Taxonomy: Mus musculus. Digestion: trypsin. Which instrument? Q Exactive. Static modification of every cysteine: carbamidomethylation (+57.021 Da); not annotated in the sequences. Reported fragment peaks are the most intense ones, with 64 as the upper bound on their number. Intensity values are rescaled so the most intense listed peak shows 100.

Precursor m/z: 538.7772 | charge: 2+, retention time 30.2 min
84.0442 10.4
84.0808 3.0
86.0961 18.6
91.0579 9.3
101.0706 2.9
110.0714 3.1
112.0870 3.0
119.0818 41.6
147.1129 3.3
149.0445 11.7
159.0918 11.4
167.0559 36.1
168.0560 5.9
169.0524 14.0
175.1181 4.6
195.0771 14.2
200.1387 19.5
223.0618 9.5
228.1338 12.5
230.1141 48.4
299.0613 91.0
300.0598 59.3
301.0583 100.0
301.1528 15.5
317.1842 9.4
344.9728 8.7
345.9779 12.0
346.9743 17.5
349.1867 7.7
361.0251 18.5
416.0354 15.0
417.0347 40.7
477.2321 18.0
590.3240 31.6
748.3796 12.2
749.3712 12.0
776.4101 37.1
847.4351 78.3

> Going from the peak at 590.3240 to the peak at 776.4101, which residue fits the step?
Observed difference: 186.0861. Matching residue: tryptophan (W). Residue mass: 186.0793.

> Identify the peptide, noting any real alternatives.
1. TQAWLQSSR (0.99)

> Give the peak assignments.
84.0442 imm. Q-NH3 | 86.0961 imm. L/I | 101.0706 imm. Q | 112.0870 imm. R-NH3 | 159.0918 imm. W | 175.1181 y1 | 230.1141 b2 | 301.1528 b3 | 349.1867 y3 | 477.2321 y4 | 590.3240 y5 | 776.4101 y6 | 847.4351 y7

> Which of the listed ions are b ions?
b2 and b3.